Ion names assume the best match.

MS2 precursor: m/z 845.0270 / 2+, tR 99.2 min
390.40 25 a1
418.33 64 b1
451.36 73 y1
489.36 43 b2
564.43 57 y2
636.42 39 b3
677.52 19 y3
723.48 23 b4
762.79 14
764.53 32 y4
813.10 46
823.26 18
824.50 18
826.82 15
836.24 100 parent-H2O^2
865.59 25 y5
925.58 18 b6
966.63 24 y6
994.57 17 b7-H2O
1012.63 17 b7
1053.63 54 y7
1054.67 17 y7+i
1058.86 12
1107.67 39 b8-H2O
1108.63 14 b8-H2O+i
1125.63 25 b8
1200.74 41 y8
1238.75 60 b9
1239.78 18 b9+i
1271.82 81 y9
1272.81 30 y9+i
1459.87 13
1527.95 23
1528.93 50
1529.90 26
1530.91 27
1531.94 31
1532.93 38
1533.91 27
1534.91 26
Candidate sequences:
1. [TMTpro]-IAFSTTSLLK[TMTpro]	99%
Molecular formula: C66[13C]14H135N13[15N]4O21; Precursor error: +1.5 ppm; Explained intensity: 71%; Bonds covered: 9 of 9; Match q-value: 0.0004

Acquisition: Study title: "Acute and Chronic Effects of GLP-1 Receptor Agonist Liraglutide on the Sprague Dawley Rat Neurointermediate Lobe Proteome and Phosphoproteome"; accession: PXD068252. Organism of origin: Rattus norvegicus. Conditions of this sample: material: neurointermediate lobe of pituitary; strain: Sprague Dawley; fraction: 10. Protein digestion was performed with trypsin. Fragmentation by CID; spectra measured on Orbitrap Fusion Lumos. The fragment scans are low resolution (about ±0.5 m/z).